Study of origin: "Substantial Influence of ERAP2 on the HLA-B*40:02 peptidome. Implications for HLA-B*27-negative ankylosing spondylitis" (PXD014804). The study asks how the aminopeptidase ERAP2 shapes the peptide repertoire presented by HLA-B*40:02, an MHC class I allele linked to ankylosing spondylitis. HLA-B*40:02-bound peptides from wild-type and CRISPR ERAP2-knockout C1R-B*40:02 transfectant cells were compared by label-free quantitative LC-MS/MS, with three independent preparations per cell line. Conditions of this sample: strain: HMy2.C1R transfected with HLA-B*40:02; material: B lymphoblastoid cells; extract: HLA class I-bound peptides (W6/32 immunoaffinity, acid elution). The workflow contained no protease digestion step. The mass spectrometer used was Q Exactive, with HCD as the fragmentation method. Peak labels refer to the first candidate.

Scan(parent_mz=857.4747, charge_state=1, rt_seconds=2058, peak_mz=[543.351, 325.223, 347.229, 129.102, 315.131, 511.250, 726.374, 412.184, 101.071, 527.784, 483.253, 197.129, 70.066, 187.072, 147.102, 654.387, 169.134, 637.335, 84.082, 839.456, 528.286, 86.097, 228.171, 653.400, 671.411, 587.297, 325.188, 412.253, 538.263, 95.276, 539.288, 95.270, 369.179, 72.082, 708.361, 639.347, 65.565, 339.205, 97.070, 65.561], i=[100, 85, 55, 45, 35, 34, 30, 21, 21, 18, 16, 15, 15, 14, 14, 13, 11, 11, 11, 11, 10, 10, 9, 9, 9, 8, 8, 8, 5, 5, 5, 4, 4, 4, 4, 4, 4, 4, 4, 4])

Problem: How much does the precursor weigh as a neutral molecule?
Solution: Neutral mass = 1 × (m/z − 1.00728) = 856.467 Da.

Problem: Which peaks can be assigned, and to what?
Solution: 347.229 = y3+ | 543.351 = y5+ | 671.411 = y6+ | 187.072 = b2+ | 315.131 = b3+ | 412.184 = b4+ | 511.250 = b5+ | 639.347 = b6+ | 726.374 = b7+ | 653.400 = y6-H2O+ | 654.387 = y6-NH3+ | 839.456 = precursor-H2O+ | 169.134 = internal-PV-CO | 197.129 = internal-PV | 228.171 = internal-VK | 325.188 = internal-QPV | 325.223 = internal-PVK | 70.066 = immonium P | 72.082 = immonium V | 84.082 = immonium K-NH3 | 86.097 = immonium L/I | 101.071 = immonium Q

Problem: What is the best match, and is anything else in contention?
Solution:
#1 GEQPVKSL (almost certain, 99%)

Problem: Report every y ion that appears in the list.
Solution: y3, y5 and y6.

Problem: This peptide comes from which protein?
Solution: Phosphoribosylformylglycinamidine synthase (PFAS, O15067), residues 726 to 733.

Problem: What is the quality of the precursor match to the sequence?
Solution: The theoretical m/z is 857.4727, which gives an error of +2.3 ppm.

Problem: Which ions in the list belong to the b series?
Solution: b2, b3, b4, b5, b6 and b7.